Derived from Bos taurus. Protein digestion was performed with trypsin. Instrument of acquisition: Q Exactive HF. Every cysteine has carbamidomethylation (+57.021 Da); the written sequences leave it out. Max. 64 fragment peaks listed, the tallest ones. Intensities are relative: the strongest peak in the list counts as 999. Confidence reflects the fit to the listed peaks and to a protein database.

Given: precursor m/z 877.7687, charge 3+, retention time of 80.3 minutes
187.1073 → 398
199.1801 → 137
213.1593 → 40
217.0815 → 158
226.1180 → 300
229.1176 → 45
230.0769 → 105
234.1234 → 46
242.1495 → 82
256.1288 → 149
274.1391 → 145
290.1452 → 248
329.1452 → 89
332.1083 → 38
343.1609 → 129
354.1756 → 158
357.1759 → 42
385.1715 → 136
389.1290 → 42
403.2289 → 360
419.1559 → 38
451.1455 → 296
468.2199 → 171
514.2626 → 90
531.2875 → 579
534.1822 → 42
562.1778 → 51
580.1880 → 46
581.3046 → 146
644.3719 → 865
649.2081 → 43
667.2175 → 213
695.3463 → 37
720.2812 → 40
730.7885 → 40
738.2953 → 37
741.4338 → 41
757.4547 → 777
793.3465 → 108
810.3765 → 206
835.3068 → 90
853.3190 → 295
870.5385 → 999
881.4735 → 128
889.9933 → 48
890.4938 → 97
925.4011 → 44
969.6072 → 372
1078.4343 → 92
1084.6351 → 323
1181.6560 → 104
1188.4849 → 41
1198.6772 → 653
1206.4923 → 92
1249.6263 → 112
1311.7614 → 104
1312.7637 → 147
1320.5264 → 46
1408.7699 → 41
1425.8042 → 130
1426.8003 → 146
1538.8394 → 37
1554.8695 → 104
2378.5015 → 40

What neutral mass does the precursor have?
It comes to 2630.284 Da, via (m/z − 1.00728) × 3.

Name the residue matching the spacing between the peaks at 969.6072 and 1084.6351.
A gap of 115.0279 fits aspartate (D), residue mass 115.0269.

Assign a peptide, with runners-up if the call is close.
1. SVSEN(deam)GYDPQQNLNDVLLLQLDR	95%

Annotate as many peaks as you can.
y7 at 870.5385; y5 at 644.3719; y6 at 757.4547; y10 at 1198.6772; y4 at 531.2875; b2 at 187.1073; y8 at 969.6072; y3 at 403.2289; y9 at 1084.6351; int PQ at 226.1180; int N(deam)GYD at 451.1455; b8 at 853.3190; y2 at 290.1452; int PQQN at 468.2199; int SE at 217.0815; int PQQ at 354.1756; b3-H2O at 256.1288; y11+i at 1312.7637; y12+i at 1426.8003; int PQQNL at 581.3046; b3 at 274.1391; b4-H2O at 385.1715; y12 at 1425.8042; int LND at 343.1609; y15-NH3^2 at 881.4735; int ND at 230.0769; y11 at 1311.7614; y10-NH3 at 1181.6560; y15^2+i at 890.4938; b10 at 1078.4343; b11 at 1206.4923; b8-H2O at 835.3068; y4-NH3 at 514.2626; int NDV at 329.1452; int LQ at 242.1495; y15^2 at 889.9933; b12 at 1320.5264; int LD at 229.1176; int QLD at 357.1759; int SEN(deam)G at 389.1290; y12-NH3 at 1408.7699; b11-H2O at 1188.4849; int VL at 213.1593; b7-H2O at 720.2812; int SEN(deam) at 332.1083; b7 at 738.2953; int PQQNLN at 695.3463

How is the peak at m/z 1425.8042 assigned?
The signal at m/z 1425.8042 corresponds to y12, namely the last 12 residues (NLNDVLLLQLDR), charge 1+.

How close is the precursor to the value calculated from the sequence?
The theoretical m/z is 877.7681, which gives an error of +0.7 ppm.